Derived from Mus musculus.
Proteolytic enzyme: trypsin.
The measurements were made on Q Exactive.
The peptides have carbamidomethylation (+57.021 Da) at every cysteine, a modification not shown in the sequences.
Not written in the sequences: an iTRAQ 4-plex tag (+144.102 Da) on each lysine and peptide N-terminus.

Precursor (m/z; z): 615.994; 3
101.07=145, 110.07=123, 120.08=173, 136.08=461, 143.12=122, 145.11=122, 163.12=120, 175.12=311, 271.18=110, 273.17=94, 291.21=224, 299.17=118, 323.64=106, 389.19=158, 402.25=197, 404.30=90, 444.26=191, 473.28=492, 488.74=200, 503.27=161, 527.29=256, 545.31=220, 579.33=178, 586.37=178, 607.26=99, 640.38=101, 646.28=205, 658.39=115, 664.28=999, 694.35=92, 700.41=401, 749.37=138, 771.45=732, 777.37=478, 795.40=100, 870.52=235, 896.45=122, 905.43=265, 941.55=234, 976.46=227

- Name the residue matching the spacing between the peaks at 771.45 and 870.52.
  A gap of 99.07 fits valine (V), residue mass 99.07.

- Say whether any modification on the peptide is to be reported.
  None.

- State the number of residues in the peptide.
  17 residues long.

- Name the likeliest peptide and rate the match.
  QCSSGLQAVANIAGGIR, almost certain, 99%

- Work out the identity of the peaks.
  175.12 is y1, 402.25 is y4, 473.28 is y5, 586.37 is y6, 700.41 is y7, 771.45 is y8, 870.52 is y9, 941.55 is y10, 273.17 is b1, 607.26 is b4, 664.28 is b5, 777.37 is b6, 905.43 is b7, 976.46 is b8, 271.18 is y2-17, 646.28 is b5-18, 749.37 is a6, 299.17 is internal GLQ, 101.07 is imm Q, 145.11 is cleaved tag

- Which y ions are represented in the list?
  y1, y4, y5, y6, y7, y8, y9 and y10.